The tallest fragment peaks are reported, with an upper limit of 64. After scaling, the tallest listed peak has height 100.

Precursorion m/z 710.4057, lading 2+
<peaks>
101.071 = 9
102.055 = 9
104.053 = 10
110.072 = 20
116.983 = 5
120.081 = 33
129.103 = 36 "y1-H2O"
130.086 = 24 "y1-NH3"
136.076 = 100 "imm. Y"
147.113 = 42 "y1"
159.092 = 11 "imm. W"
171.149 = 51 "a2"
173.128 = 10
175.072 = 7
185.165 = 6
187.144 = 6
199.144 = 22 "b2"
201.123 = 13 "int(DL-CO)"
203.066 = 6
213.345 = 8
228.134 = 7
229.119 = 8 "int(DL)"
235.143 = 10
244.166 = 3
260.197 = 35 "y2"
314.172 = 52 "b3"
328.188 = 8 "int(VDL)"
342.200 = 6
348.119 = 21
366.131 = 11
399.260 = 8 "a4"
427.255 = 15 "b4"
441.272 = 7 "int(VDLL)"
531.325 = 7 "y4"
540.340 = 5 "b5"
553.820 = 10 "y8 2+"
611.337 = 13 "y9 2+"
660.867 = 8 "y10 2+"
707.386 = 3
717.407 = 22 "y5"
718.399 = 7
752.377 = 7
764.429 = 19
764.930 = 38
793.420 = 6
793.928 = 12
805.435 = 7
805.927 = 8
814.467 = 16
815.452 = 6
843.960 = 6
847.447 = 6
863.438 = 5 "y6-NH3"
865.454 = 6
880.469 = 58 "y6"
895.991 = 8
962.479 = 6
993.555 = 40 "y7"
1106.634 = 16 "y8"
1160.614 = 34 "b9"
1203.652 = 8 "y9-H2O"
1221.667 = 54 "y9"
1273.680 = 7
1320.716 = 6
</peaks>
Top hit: VVDLLYWRDIK
Confidence: 99%
Runners-up: none
Mods: none
Elemental formula: C68H106N16O17
Theoretical neutral mass: 1418.7922 Da
Explained intensity: 66%
Cleavages seen: 9 of 10
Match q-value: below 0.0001
From protein: Reticulon-4 (Rtn4, Q99P72)
Species: Mus musculus
Residues the ladder does not order: R8-D9

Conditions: Taxonomy: Mus musculus. Conditions of this sample: strain: C57BL/10J; extract: SDS lysate, MED FASP LysC and trypsin digest. The enzyme used for digestion was trypsin. Fragment spectra were generated by HCD and measured on Q Exactive HF.